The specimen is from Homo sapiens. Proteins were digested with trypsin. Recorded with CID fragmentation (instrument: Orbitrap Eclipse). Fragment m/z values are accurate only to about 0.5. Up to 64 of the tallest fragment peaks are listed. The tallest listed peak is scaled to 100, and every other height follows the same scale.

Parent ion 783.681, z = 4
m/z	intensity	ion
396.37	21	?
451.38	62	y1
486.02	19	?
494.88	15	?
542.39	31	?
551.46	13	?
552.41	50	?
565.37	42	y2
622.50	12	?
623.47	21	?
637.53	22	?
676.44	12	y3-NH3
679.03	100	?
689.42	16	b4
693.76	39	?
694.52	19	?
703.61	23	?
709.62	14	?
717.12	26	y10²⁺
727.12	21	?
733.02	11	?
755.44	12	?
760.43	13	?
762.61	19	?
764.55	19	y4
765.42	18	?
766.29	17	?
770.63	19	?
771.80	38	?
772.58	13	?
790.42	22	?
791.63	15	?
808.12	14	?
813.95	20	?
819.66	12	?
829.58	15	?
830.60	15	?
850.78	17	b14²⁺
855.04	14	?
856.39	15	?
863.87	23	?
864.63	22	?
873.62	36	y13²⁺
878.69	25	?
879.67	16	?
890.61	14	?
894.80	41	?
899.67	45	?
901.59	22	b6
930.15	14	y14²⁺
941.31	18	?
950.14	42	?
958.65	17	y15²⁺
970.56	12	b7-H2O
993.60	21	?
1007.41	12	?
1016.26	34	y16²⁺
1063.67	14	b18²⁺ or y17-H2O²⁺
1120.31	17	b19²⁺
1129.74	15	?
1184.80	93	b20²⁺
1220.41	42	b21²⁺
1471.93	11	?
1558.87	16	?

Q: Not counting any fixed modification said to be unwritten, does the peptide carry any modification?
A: Yes, namely a TMTpro tag on the N-terminus and a TMTpro tag on K24.

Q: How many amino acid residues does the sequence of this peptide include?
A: It contains 24 residues.

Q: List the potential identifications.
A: [+304.2071]-IGDVVLSIDGINAQGMTHLEAQNK[+304.2071], probability 0.99

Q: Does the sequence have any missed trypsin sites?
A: Missed cleavages: none.

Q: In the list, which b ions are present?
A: b4, b6, b14, b19, b20 and b21.

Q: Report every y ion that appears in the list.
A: y1, y2, y4, y10, y13, y14, y15 and y16.